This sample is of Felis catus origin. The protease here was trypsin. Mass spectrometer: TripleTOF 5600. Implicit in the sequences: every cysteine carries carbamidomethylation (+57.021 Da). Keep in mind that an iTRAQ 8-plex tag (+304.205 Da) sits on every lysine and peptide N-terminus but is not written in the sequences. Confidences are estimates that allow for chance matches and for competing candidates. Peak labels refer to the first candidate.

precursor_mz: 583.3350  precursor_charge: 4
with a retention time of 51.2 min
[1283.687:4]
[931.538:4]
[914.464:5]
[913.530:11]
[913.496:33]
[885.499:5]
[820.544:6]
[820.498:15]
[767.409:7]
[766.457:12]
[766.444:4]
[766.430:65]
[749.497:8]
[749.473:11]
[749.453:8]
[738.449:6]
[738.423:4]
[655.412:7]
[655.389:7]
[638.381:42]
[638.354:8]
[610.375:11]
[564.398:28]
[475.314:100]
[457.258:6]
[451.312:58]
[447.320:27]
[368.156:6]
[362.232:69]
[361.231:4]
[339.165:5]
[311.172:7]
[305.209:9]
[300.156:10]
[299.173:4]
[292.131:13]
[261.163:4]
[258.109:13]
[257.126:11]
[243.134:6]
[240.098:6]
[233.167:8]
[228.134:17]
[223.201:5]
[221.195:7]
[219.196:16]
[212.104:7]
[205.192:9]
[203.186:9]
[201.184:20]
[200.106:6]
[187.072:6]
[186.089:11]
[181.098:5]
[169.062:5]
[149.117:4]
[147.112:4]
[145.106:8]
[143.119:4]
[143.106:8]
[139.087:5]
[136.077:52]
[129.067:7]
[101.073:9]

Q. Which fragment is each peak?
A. 451.312 (y1+ +K), 564.398 (y2+ +L), 749.473 (y4+ +GQ), 820.498 (y5+ +A), 362.232 (b1+ +G), 475.314 (b2+ +I), 638.381 (b3+ +Y), 766.444 (b4+ +Q), 913.496 (b5+ +F), 1283.687 (b9+), 931.538 (y6-NH3+), 447.320 (a2+), 610.375 (a3+), 228.134 (int VQ), 243.134 (int LE), 136.077 (immonium Y), 305.209 (cleaved tag)

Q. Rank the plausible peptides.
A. GIYQFLEGAVQAGQLK [near certain, 99%]